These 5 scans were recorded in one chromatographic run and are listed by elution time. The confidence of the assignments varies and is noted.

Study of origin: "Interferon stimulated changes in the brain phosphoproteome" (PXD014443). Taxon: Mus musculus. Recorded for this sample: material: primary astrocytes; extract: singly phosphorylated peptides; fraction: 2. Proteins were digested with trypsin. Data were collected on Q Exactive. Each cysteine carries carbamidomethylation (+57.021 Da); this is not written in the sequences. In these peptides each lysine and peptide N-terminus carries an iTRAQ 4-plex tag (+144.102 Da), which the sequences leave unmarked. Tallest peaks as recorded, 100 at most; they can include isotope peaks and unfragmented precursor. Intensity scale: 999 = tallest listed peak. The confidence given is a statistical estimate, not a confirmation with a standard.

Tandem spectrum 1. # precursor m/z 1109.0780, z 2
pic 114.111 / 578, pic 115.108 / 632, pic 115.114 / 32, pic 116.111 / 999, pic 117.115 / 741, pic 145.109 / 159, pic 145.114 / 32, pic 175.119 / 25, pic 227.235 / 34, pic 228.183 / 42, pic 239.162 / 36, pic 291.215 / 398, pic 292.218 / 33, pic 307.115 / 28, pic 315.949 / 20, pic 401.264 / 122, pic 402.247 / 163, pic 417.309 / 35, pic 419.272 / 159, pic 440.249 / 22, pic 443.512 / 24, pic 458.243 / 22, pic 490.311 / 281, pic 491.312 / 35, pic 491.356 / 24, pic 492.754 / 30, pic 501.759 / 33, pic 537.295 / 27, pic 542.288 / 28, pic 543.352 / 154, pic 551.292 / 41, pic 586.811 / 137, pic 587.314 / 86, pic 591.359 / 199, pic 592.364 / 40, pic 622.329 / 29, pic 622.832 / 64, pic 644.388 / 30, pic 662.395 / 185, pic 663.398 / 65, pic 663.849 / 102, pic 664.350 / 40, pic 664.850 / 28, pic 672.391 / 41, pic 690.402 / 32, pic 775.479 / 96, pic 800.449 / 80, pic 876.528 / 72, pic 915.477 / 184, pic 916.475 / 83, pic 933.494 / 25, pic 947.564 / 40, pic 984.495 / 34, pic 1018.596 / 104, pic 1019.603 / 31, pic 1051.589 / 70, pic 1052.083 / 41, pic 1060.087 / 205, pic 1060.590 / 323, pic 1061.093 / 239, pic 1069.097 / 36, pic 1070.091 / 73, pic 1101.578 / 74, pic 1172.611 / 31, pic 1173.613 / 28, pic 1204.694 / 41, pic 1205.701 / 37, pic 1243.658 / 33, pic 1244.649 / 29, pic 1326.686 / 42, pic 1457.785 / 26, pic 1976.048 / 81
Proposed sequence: KGS[Phospho]EQDSVAATLATAQK
Posterior probability: 95%
Mods: phosphorylation on S3 | Mass error: -0.0 ppm | Bonds covered: 11 of 16
Fragment matches: y1 = 291.215, y2 = 419.272, y3 = 490.311, y4 = 591.359, y5 = 662.395, y6 = 775.479, y7 = 876.528, y8 = 947.564, y9 = 1018.596, y11 = 1204.694, b1 = 417.309, y2-H2O = 401.264, y2-NH3 = 402.247, y5-H2O = 644.388, b3-H3PO4 = 543.352, b4-H3PO4 = 672.391, b5-H3PO4 = 800.449, b6-H3PO4 = 915.477, b8-H3PO4 = 1101.578, b8-H3PO4²⁺ = 551.292, b9-H3PO4 = 1172.611, b9-H3PO4²⁺ = 586.811, b10-H3PO4 = 1243.658, b10-H3PO4²⁺ = 622.329, b12-H3PO4 = 1457.785, precursor-H3PO4²⁺ = 1060.087, intact tag = 145.109, tag reporter = 114.111, tag reporter = 115.108, tag reporter = 115.114, tag reporter = 116.111, tag reporter = 117.115, y1 iso1 = 292.218, y3 iso1 = 491.312, b9-H3PO4²⁺ iso1 = 587.314, y4 iso1 = 592.364, y5 iso1 = 663.398, b6-H3PO4 iso1 = 916.475, y9 iso1 = 1019.603, precursor-H3PO4²⁺ iso1 = 1060.590, precursor-H3PO4²⁺ iso2 = 1061.093, b9-H3PO4 iso1 = 1173.613, y11 iso1 = 1205.701

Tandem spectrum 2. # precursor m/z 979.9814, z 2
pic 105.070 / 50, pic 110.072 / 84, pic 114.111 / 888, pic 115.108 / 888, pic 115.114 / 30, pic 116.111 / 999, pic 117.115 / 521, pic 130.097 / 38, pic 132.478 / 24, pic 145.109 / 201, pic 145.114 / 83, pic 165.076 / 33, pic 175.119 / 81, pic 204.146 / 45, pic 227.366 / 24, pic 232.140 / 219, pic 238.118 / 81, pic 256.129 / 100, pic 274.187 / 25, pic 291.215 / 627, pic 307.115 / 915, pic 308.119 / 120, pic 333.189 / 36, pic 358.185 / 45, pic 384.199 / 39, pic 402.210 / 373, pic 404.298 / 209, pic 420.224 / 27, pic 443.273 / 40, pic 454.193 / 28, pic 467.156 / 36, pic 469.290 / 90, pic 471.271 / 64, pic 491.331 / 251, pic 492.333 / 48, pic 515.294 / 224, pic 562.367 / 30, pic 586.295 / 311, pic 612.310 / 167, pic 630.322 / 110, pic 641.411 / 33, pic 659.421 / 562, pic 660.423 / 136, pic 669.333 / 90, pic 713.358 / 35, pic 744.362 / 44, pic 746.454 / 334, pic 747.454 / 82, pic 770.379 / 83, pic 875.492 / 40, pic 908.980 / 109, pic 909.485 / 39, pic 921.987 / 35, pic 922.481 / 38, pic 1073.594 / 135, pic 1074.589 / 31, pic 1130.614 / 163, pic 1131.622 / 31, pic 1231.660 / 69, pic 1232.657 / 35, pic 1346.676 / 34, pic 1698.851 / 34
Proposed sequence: STS[Phospho]IDTGPTESPASLK
Posterior probability: 98%
Mods: phosphorylation on S3 | Mass error: -0.3 ppm | Bonds covered: 13 of 15
Fragment matches: y1 = 291.215, y2 = 404.298, y3 = 491.331, y4 = 562.367, y5 = 659.421, y6 = 746.454, y7 = 875.492, y9 = 1073.594, y10 = 1130.614, y11 = 1231.660, y12 = 1346.676, b1 = 232.140, b2 = 333.189, y1-NH3 = 274.187, y5-H2O = 641.411, b3-H3PO4 = 402.210, b4-H3PO4 = 515.294, b5-H3PO4 = 630.322, a1 = 204.146, internal TGP-H2O = 238.118, internal TGP = 256.129, intact tag = 145.109, tag reporter = 114.111, tag reporter = 115.108, tag reporter = 115.114, tag reporter = 116.111, tag reporter = 117.115, y3 iso1 = 492.333, y5 iso1 = 660.423, y6 iso1 = 747.454, y9 iso1 = 1074.589, y10 iso1 = 1131.622, y11 iso1 = 1232.657

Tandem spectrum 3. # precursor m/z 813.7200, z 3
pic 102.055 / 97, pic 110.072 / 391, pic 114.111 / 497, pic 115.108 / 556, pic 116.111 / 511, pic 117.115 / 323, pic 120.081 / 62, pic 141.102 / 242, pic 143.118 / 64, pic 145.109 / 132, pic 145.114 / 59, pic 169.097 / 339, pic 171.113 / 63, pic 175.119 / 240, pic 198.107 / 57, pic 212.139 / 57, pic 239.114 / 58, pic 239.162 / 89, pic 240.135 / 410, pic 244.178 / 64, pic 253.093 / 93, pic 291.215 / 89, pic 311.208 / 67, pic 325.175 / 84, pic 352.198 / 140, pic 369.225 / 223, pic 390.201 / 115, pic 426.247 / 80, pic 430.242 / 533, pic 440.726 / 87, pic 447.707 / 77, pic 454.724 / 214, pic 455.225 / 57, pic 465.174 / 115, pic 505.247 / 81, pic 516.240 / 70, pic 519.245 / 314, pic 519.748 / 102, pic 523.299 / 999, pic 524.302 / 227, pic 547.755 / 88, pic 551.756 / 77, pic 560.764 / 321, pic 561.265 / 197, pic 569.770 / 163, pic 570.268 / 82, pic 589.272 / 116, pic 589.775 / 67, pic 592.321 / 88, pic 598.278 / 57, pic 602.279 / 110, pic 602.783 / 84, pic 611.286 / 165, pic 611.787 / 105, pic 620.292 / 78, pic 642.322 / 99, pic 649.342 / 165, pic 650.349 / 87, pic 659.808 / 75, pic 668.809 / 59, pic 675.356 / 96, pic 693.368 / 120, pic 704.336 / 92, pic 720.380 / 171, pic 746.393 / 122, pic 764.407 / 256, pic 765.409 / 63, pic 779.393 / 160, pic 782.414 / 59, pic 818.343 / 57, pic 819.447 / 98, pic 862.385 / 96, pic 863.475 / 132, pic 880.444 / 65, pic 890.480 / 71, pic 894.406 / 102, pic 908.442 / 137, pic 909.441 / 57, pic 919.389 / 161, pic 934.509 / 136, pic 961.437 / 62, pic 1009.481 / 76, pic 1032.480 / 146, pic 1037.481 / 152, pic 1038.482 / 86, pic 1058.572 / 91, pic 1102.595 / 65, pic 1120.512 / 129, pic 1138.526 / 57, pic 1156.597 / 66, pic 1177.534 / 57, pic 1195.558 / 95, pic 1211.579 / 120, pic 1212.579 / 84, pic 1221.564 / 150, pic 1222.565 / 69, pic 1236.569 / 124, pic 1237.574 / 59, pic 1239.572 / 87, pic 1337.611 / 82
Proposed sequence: RYWEEETTPAAVATS[Phospho]PGPPR
Posterior probability: 98%
Mods: phosphorylation on S15 | Mass error: -0.3 ppm | Bonds covered: 13 of 19
Fragment matches: y1 = 175.119, y3 = 369.225, y4 = 426.247, y5 = 523.299, y8 = 862.385, y9 = 961.437, y10 = 1032.480, b4 = 779.393, b4²⁺ = 390.201, b5 = 908.442, b5²⁺ = 454.724, b6 = 1037.481, b6²⁺ = 519.245, b7 = 1138.526, b7²⁺ = 569.770, b8 = 1239.572, b8²⁺ = 620.292, b9²⁺ = 668.809, b10²⁺ = 704.336, y3-NH3 = 352.198, y6-H3PO4 = 592.321, y7-H3PO4 = 693.368, y8-H3PO4 = 764.407, y9-H3PO4 = 863.475, y10-H3PO4 = 934.509, y12-H3PO4 = 1102.595, b7-H2O = 1120.512, b7-H2O²⁺ = 560.764, b8-H2O = 1221.564, b8-H2O²⁺ = 611.286, b9-H2O²⁺ = 659.808, a5 = 880.444, a6 = 1009.481, a8 = 1211.579, internal PA-CO = 141.102, internal AV-CO = 143.118, internal PA = 169.097, internal AV = 171.113, internal PAA = 240.135, imm(E) = 102.055, intact tag = 145.109, tag reporter = 114.111, tag reporter = 115.108, tag reporter = 116.111, tag reporter = 117.115, b5²⁺ iso1 = 455.225, b6²⁺ iso1 = 519.748, y5 iso1 = 524.302, b7-H2O²⁺ iso1 = 561.265, b7²⁺ iso1 = 570.268, b8-H2O²⁺ iso1 = 611.787, y8-H3PO4 iso1 = 765.409, b5 iso1 = 909.441, b6 iso1 = 1038.482, a8 iso1 = 1212.579, b8-H2O iso1 = 1222.565

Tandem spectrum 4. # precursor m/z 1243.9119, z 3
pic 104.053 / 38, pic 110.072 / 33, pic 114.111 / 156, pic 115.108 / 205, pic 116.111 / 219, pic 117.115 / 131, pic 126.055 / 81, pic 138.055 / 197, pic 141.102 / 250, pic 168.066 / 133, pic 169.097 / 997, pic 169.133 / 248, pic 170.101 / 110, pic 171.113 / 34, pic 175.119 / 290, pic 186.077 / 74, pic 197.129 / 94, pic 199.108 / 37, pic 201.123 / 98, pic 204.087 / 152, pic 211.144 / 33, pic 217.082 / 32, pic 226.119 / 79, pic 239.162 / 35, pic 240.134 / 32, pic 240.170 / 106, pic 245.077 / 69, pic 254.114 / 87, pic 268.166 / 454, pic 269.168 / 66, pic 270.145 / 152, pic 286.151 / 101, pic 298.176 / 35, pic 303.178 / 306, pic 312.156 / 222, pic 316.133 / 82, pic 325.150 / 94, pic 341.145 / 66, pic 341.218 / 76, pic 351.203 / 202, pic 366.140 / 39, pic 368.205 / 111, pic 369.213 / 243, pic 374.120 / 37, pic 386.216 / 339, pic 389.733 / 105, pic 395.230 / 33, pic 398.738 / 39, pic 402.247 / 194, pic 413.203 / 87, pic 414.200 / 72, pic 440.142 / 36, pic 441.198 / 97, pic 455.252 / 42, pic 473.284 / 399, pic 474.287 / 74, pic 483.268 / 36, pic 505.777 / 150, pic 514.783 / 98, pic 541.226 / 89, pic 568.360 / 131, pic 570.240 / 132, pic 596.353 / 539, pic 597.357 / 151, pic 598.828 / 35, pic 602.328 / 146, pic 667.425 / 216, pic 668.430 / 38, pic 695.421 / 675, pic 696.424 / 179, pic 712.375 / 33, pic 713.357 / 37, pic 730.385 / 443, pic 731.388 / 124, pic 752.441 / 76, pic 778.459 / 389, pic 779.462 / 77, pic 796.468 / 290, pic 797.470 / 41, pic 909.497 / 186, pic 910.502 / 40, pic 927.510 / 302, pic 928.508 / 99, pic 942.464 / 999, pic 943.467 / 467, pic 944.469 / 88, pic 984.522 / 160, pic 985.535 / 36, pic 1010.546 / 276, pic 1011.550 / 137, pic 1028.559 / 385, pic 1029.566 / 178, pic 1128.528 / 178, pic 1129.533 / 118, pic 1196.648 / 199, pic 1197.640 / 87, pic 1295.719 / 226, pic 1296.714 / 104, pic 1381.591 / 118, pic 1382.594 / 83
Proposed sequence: GPSPLVTMTPAVPAVTPVDEESS[Phospho]DGEPDQEAVQR
Posterior probability: 40%
Competing matches: GPSPLVTMTPAVPAVTPVDEES[Phospho]SDGEPDQEAVQR, probability 30%; GPSPLVTMTPAVPAVT[Phospho]PVDEESSDGEPDQEAVQR, probability 25%
Too few site-determining ions to place the modification firmly.
Fragment matches, assuming the first: y1 = 175.119, y2 = 303.178, y3 = 402.247, y4 = 473.284, y5 = 602.328, y6 = 730.385, y8 = 942.464, y10 = 1128.528, b3 = 386.216, b4 = 483.268, b5 = 596.353, b6 = 695.421, b7 = 796.468, b8 = 927.510, b9 = 1028.559, b11 = 1196.648, b12 = 1295.719, y2-NH3 = 286.151, y6-H2O = 712.375, y6-NH3 = 713.357, y7-H2O²⁺ = 414.200, b3-H2O = 368.205, b7-H2O = 778.459, b8-H2O = 909.497, b9-H2O = 1010.546, a5 = 568.360, a6 = 667.425, internal PA-CO = 141.102, internal PA = 169.097, internal VP-CO = 169.133, internal AV = 171.113, internal VP = 197.129, internal TP = 199.108, internal VT = 201.123, internal PL = 211.144, internal ES = 217.082, internal DE = 245.077, internal PAV = 268.166, internal TPA = 270.145, internal SPL = 298.176, internal PVD = 312.156, internal PDQ = 341.145, internal TPAV = 369.213, internal DEE = 374.120, internal PSPL = 395.230, internal TPVD = 413.203, internal PVDE = 441.198, internal PDQEA = 541.226, internal PVDEE = 570.240, imm(M) = 104.053, tag reporter = 114.111, tag reporter = 115.108, tag reporter = 116.111, tag reporter = 117.115, internal PA iso1 = 170.101, internal PAV iso1 = 269.168, y4 iso1 = 474.287, b5 iso1 = 597.357, a6 iso1 = 668.430, b6 iso1 = 696.424, y6 iso1 = 731.388, b7-H2O iso1 = 779.462, b7 iso1 = 797.470, b8-H2O iso1 = 910.502, b8 iso1 = 928.508, y8 iso1 = 943.467, y8 iso2 = 944.469, b9-H2O iso1 = 1011.550, b9 iso1 = 1029.566, y10 iso1 = 1129.533, b12 iso1 = 1296.714

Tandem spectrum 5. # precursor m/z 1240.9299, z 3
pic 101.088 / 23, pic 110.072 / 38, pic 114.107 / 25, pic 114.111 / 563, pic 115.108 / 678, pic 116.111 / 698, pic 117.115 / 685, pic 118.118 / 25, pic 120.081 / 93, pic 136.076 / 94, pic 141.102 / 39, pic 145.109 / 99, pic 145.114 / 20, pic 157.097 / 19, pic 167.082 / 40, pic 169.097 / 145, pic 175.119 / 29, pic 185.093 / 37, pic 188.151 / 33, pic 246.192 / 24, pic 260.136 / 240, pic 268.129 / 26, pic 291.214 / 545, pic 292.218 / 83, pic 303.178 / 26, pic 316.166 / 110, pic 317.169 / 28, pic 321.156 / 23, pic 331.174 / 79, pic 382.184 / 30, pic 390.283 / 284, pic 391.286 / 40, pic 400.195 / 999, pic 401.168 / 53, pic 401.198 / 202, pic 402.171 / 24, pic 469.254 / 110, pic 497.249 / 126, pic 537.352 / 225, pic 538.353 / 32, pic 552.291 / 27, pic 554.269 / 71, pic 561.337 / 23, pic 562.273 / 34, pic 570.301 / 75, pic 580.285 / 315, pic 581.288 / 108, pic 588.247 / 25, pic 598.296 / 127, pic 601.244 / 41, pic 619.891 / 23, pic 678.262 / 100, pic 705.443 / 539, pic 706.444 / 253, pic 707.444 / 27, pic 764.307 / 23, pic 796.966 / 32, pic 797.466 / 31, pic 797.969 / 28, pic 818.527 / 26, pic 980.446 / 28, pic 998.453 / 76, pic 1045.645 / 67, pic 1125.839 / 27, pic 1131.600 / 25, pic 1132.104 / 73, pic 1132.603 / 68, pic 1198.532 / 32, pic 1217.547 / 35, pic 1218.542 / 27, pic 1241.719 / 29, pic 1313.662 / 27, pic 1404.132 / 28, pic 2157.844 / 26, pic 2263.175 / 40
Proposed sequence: DAS[Phospho]PTPSTDAEYPANGSGADRIYDLNIPAFVK
Posterior probability: 90%
Mods: phosphorylation on S3 | Mass error: +2.1 ppm | Bonds covered: 10 of 31
Fragment matches: y1 = 291.214, y2 = 390.283, y3 = 537.352, y5 = 705.443, y6 = 818.527, y8 = 1045.645, y12²⁺ = 796.966, y20²⁺ = 1131.600, b1 = 260.136, b2 = 331.174, b3-H3PO4 = 400.195, b4-H3PO4 = 497.249, b5-H3PO4 = 598.296, b5-H2O = 678.262, b9-H3PO4 = 998.453, b11-H3PO4 = 1198.532, a2 = 303.178, internal PA-CO = 141.102, internal PS-CO = 157.097, internal PS-H2O = 167.082, internal PA = 169.097, internal PS = 185.093, internal PAF = 316.166, internal PSTD = 401.168, internal PSTDAE = 601.244, imm(F) = 120.081, imm(Y) = 136.076, intact tag = 145.109, tag reporter = 114.107, tag reporter = 114.111, tag reporter = 115.108, tag reporter = 116.111, tag reporter = 117.115, tag reporter iso1 = 118.118, y1 iso1 = 292.218, internal PAF iso1 = 317.169, y2 iso1 = 391.286, b3-H3PO4 iso1 = 401.198, internal PSTD iso1 = 402.171, y3 iso1 = 538.353, y5 iso1 = 706.444, y5 iso2 = 707.444, y12²⁺ iso1 = 797.466, y12²⁺ iso2 = 797.969